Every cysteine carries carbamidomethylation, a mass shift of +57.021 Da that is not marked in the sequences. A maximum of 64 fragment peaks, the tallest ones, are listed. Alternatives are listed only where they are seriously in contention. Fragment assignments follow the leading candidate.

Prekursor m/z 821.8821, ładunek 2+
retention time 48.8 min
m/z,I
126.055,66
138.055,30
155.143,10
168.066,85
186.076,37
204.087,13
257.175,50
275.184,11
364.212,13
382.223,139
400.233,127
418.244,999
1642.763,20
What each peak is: no ion series assigned
Sequence: no confident match

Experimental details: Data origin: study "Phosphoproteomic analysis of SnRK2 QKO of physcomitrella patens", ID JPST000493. The sample: organism: Physcomitrella patens. Peptides were produced with trypsin as the protease. The instrument was TripleTOF 5600.